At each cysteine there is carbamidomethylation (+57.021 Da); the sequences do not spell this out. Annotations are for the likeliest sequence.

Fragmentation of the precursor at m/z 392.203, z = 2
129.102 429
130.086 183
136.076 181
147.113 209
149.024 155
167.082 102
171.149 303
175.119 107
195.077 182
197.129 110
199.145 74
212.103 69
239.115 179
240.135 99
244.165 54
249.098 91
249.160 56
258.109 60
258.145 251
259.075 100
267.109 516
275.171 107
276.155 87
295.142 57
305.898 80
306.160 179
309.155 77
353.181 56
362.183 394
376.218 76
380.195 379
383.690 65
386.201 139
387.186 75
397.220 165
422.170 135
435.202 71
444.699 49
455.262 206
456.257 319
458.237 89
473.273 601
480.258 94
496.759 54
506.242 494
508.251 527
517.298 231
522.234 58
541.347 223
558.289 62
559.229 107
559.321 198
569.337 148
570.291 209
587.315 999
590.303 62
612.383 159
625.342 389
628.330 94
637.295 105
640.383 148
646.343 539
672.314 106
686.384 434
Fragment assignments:
129.102,y1-H2O
130.086,y1-NH3
147.113,y1
239.115,a2
249.098,b2-H2O
258.109,internal AGE
258.145,y2-H2O
267.109,b2
276.155,y2
362.183,b3-H2O
380.195,b3
383.690,precursor-NH3^2+
386.201,y4-H2O
387.186,y4-NH3
480.258,a5
508.251,b5
517.298,y5
628.330,y6-H2O
637.295,b6
646.343,y6
Shortlist: {"HELAGEK": 0.65, "HLEAGEK": 0.05}

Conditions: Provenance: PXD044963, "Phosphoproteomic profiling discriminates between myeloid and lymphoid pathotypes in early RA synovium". The material is from Homo sapiens. Protease: trypsin. Acquired on Q Exactive.